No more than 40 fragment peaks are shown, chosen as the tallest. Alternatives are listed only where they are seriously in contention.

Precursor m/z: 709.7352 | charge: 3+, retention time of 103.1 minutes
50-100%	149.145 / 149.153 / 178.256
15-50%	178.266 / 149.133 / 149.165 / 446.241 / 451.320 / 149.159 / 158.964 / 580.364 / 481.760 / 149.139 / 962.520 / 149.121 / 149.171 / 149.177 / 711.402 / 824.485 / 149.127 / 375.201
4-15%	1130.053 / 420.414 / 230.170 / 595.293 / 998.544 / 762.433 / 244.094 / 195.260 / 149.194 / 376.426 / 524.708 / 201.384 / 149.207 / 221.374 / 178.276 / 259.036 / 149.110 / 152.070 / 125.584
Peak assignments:
451.320,y1
580.364,y2
711.402,y3
824.485,y4
762.433,b4
962.520,b6
Rank 1: [TMTpro]-ELTNEALEVLMEK[TMTpro]
Confidence: fairly high
Mods: a TMTpro tag on the N-terminus and a TMTpro tag on K13
Elemental formula: C81[13C]14H161N17[15N]4O30S
Calculated monoisotopic mass: 2126.1790 Da
Precursor mass error: +2.2 ppm
Intensity explained: 14%
Bond coverage: 6 of 12
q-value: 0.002
Source protein: ATP-dependent RNA helicase DHX58 (Dhx58, Q99J87)
Protein positions: 493-505
Organism: Mus musculus
Order taken from the database: E1-N4, E5-A6, L7-V9

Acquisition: The sample is from Mus musculus. Sample details: material: heart. Protease for the digest: trypsin. Recorded with HCD fragmentation (instrument: Orbitrap Fusion Lumos).